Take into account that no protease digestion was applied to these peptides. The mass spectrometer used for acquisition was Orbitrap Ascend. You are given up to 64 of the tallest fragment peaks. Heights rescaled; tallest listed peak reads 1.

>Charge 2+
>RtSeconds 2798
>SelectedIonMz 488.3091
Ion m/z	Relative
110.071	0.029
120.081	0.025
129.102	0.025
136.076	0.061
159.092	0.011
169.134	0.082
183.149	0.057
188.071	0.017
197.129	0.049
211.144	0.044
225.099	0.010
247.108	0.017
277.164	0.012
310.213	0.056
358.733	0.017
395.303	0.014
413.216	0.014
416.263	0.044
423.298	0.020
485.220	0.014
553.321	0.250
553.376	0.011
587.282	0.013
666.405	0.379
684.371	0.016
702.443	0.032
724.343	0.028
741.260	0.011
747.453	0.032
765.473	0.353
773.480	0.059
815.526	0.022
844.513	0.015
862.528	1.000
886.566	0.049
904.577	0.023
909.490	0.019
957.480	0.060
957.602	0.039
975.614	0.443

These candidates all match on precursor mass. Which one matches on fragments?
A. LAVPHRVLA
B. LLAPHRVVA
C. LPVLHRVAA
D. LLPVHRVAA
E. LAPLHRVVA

(C)

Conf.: 99%
Annotated peaks:
mz,ion
110.071,Imm-H
169.134,internal PV-CO
183.149,a2
197.129,internal PV
211.144,b2
277.164,y5^2+
310.213,b3
358.733,b6^2+
395.303,a4
416.263,y4
423.298,b4
553.321,y5
666.405,y6
702.443,internal PVLHRV
765.473,y7
815.526,b7
862.528,y8
886.566,b8
975.614,parent